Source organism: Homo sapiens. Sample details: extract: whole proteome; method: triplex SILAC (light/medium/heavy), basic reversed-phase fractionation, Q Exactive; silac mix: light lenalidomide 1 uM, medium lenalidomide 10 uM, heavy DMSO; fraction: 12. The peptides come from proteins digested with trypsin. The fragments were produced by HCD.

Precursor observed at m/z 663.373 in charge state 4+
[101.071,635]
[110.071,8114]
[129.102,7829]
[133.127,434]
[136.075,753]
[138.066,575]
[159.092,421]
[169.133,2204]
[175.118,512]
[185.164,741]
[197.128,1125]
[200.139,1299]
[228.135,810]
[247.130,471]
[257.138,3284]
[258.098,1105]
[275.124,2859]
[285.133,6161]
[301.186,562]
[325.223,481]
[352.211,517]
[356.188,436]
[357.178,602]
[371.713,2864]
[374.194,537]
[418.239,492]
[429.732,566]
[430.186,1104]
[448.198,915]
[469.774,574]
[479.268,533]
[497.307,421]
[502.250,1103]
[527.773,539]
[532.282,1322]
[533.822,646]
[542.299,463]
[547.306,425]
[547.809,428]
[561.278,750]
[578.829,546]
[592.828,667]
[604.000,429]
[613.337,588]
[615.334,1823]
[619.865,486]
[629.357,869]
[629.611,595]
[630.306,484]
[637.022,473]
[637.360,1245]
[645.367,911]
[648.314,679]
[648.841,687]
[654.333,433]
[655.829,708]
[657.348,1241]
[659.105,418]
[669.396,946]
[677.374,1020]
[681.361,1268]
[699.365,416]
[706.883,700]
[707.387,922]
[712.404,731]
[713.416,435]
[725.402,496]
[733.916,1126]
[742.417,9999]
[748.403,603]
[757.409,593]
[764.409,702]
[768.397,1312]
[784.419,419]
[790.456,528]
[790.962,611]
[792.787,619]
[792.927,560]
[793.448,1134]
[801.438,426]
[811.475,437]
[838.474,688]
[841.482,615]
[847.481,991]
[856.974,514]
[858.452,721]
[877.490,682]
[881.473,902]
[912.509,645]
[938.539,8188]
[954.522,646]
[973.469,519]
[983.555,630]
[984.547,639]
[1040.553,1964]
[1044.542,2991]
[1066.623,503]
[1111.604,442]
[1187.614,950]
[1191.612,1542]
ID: HHVQIKDVNLEVTAKPVPLNSGVR, 0.99
Chemical formula: C117H196N36O34
Bond coverage: 21 of 23
Protein match: N-myc-interactor (NMI, Q13287)
Species: Homo sapiens
Peak labels:
* 175.118 = y1
* 418.239 = y4
* 532.282 = y5
* 645.367 = y6
* 742.417 = y7
* 371.713 = y7++
* 841.482 = y8
* 938.539 = y9
* 469.774 = y9++
* 1066.623 = y10
* 533.822 = y10++
* 619.865 = y12++
* 669.396 = y13++
* 733.916 = y14++
* 790.456 = y15++
* 847.481 = y16++
* 954.522 = y18++
* 792.787 = y22+++
* 838.474 = y23+++
* 275.124 = b2
* 138.066 = b2++
* 374.194 = b3
* 502.250 = b4
* 615.334 = b5
* 858.452 = b7
* 429.732 = b7++
* 479.268 = b8++
* 592.828 = b10++
* 657.348 = b11++
* 706.883 = b12++
* 757.409 = b13++
* 792.927 = b14++
* 856.974 = b15++
* 604.000 = b16+++
* 637.022 = b17+++
* 527.773 = b9-NH3++
* 648.841 = b11-NH3++
* 748.403 = b13-H2O++
* 784.419 = b14-NH3++
* 247.130 = a2
* 169.133 = int PV-CO
* 197.128 = int PV
* 200.139 = int AK
* 228.135 = int VQ
* 301.186 = int TAK
* 325.223 = int KPV
* 357.178 = int NLE
* 101.071 = imm. Q
* 110.071 = imm. H
* 707.387 = b12++ 13C
* 790.962 = y15++ 13C